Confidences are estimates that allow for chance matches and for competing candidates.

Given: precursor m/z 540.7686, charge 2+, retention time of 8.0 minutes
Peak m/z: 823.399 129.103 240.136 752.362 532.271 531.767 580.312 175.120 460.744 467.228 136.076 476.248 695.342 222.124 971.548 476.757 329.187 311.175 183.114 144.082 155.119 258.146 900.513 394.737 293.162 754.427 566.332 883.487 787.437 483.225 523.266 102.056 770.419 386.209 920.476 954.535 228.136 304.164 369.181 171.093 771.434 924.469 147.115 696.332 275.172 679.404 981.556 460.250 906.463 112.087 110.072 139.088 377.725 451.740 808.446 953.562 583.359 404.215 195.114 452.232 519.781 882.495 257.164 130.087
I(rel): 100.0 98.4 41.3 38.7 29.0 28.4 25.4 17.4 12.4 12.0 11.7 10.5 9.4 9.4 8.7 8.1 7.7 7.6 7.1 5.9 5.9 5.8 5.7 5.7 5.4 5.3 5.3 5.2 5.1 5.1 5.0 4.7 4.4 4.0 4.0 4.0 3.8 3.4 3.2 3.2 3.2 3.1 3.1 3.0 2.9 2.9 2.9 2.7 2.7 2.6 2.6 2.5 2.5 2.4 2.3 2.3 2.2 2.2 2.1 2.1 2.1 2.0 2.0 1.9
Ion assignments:
y1 +R: 175.120
y2 +E: 304.164
y3 +Y: 467.228
y4 +L: 580.312
y5 +D: 695.342
y6 +G: 752.362
y7 +A: 823.399
y8^2 +K: 476.248
b2 +EK: 258.146
b3 +A: 329.187
b4 +G: 386.209
b2-18: 240.136
b3-18: 311.175
b4-17: 369.181
b5-18: 483.225
a1: 102.056
prec-18^2: 531.767
int. KAG: 257.164
R-17 immonium: 112.087
Y immonium: 136.076
prec-18^2+i: 532.271
Sequences that fit:
* EKAGDLYER, 0.90
Modified residues: none
Elemental formula: C46H73N13O17
Theoretical neutral mass: 1079.5247 Da
Explained intensity: 57%
Bonds covered: 8 of 8
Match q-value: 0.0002
Species: Acididesulfobacillus acetoxydans
Neutral mass: 1079.523 Da

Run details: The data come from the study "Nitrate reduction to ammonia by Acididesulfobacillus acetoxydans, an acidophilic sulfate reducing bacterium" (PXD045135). Sampled organism(s): Acididesulfobacillus acetoxydans. Recorded for this sample: strain: DSM 29876; material: cells; medium: anoxic basal medium with glycerol and yeast extract; time: mid-exponential phase; treatment: nitrate as electron acceptor (20 mM nitrate). Proteins were digested with trypsin. Which instrument and fragmentation? Orbitrap Exploris 480 and HCD.